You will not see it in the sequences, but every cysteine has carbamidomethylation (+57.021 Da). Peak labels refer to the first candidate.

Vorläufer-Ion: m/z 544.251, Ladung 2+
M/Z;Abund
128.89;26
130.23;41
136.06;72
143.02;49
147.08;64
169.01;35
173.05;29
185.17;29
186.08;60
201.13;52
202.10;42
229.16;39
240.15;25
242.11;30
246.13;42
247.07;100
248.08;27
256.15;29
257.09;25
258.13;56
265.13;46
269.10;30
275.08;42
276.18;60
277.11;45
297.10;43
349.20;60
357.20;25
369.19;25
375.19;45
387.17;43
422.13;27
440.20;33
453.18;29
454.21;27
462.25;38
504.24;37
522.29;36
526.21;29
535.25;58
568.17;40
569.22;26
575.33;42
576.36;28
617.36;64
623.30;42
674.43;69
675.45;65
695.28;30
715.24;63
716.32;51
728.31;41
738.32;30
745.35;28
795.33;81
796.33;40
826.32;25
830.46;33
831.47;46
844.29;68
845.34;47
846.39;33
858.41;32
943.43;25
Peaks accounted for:
147.08	y1
246.13	y2
375.19	y3
522.29	y4
623.30	y5
738.32	y6
795.33	y7
357.20	y3-H2O
275.08	b2-H2O
265.13	a2
535.25	prec-H2O^2
136.06	imm(Y)
796.33	y7 13C
Match: EYGDTFEVK, probability 99%
PTMs: none | Chemical formula: C49H70N10O18 | Theoretical neutral mass: 1086.4870 Da | Intensity explained: 23% | Bonds covered: 7 of 8 | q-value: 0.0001 | From protein: Cytochrome P450 (Tery_0181, Q11A02) | Taxon: Trichodesmium erythraeum | Precursor neutral mass: 1086.487 Da

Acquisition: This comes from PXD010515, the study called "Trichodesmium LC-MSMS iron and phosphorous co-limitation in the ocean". Sample from Trichodesmium erythraeum IMS101. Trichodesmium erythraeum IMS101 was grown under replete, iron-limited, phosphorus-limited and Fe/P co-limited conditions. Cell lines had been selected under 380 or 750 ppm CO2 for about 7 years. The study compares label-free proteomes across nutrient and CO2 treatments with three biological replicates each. Conditions of this sample: strain: IMS101. Protein cleavage by trypsin. Mass spectrometer used: Orbitrap Fusion. Fragments were measured at unit resolution, so match them within 0.5 m/z.